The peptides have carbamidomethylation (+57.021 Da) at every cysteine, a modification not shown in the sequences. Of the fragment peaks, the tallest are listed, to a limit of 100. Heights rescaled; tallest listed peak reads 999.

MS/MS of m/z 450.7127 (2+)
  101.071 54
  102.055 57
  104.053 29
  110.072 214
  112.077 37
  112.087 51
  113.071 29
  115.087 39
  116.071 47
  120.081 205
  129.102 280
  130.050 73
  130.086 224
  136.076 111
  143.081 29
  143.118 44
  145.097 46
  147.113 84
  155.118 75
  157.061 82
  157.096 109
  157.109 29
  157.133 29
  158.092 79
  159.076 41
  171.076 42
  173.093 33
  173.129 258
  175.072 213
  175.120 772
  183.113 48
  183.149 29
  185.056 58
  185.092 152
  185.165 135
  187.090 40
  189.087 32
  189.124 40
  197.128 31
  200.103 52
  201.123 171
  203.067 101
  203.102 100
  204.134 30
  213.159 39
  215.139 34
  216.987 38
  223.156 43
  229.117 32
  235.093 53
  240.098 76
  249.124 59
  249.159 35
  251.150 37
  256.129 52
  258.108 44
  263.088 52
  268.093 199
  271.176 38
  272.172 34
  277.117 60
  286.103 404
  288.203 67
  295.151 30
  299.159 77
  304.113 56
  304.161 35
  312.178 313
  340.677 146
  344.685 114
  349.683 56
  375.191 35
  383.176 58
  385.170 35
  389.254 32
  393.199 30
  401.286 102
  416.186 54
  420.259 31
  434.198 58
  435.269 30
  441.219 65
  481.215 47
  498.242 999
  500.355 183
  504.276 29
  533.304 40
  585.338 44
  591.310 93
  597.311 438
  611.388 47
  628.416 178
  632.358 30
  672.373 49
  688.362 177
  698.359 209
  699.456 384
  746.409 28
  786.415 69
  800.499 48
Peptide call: DSTVGEHR
P(correct): 0.99
Also possible: none close
Elemental formula: C35H57N13O15 | Monoisotopic mass: 899.4097 Da | Error: +1.3 ppm | Share of listed intensity explained: 53% | Bonds covered: 7 of 7 | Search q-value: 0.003 | Protein match: Plasma membrane calcium-transporting ATPase 4 (ATP2B4, P23634) | Residues: 770-777 | Protein's organism: Homo sapiens | Precursor neutral mass: 899.411 Da | Cleavage: one end was not made by the enzyme | Order taken from the database: none
What each peak is:
* 498.24 = y4+
* 175.12 = y1+
* 597.31 = y5+
* 286.10 = b3-H2O+
* 312.18 = y2+
* 129.10 = internal VG-CO
* 173.13 = internal TV-CO
* 110.07 = imm H
* 175.07 = a2+
* 698.36 = y6+
* 201.12 = internal TV
* 340.68 = y6-H2O++
* 157.10 = internal VG
* 203.07 = b2+
* 158.09 = y1-NH3+
* 299.16 = y5++
* 441.22 = y3+
* 185.06 = b2-H2O+
* 102.06 = imm E
* 304.11 = b3+
* 349.68 = y6++
* 112.09 = imm R-NH3
* 183.11 = internal TV-H2O
* 481.22 = y4-NH3+
* 171.08 = internal ST-H2O
* 385.17 = b4-H2O+
* 189.09 = internal ST
* 295.15 = y2-NH3+
* 393.20 = y7++
* 157.11 = y1-H2O+

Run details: The specimen is from Homo sapiens. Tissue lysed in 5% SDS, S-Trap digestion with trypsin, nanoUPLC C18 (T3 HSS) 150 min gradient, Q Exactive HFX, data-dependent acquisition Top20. Conditions of this sample: material: brain tissue; clinical group: idiopathic Parkinson's disease. Digest: trypsin. Fragmentation = HCD.